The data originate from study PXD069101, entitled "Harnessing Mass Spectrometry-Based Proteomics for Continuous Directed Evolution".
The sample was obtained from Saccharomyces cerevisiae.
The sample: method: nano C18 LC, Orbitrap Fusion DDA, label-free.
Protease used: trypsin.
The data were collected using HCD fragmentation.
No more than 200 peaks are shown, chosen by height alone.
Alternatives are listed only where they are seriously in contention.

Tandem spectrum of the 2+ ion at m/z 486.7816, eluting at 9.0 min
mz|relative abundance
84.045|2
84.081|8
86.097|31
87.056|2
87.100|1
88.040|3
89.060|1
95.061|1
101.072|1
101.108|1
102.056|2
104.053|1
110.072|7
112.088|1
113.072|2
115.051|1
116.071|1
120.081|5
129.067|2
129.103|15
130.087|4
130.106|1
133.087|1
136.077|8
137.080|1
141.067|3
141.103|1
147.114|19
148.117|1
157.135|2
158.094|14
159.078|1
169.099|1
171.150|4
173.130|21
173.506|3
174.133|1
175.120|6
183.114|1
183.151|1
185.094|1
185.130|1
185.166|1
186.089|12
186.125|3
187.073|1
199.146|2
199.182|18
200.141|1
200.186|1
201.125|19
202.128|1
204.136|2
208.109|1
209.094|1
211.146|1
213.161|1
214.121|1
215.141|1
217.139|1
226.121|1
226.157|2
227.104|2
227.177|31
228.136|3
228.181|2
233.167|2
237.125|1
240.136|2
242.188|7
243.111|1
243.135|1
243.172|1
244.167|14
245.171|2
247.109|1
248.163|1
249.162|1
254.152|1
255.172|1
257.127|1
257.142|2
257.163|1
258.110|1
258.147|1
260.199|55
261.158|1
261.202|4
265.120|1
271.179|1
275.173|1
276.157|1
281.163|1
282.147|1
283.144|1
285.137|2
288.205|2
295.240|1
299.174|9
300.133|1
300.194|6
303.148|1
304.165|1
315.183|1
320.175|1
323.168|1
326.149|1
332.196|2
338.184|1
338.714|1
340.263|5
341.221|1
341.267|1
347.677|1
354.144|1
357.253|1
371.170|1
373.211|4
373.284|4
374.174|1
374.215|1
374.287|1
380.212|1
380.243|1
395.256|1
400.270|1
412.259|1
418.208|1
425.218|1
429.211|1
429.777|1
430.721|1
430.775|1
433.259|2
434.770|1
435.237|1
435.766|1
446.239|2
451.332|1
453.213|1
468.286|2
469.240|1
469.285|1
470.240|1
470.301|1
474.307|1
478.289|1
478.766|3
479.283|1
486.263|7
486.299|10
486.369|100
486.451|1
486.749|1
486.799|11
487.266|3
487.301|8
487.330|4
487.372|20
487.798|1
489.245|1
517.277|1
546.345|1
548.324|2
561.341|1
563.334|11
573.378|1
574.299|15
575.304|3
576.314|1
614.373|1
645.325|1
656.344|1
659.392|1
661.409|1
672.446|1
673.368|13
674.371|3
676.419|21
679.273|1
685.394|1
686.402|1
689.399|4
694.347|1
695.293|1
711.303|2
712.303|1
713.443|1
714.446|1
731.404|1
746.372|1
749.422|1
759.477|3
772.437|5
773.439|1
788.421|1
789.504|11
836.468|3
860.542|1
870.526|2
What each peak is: 84.081: imm K-NH3, 86.097: imm L/I, 87.056: imm N, 87.100: imm L/I M+1, 101.108: imm K, 129.103: y1-H2O, 130.087: y1-NH3, 130.106: y1-H2O M+1, 147.114: y1, 148.117: y1 M+1, 173.130: a2, 174.133: a2 M+1, 183.114: b2-H2O, 186.125: y2-H2O, 201.125: b2, 202.128: b2 M+1, 204.136: y2, 228.136: internal VGA, 257.163: y3-H2O, 275.173: y3, 300.194: b3, 332.196: y4, 429.211: y5-NH3, 446.239: y5, 517.277: y6, 574.299: y7, 575.304: y7 M+1, 656.344: y8-NH3, 673.368: y8, 674.371: y8 M+1, 772.437: y9, 773.439: y9 M+1
Proposed sequence: SLVVGANGAGK
How sure: high
Close rivals: none close
Chemical formula: C41H73N13O14
Monoisotopic mass: 971.5400 Da
Precursor error: +8.9 ppm
Share of listed intensity explained: 25%
Bonds covered: 9 of 10
Species: Saccharomyces cerevisiae
Apparently also in the isolation window: NAGGVGELEK (2+, m/z 487.26): 186.089: b2, 243.111: b3, 276.157: y2, 300.133: b4, 731.404: y7, 788.421: y8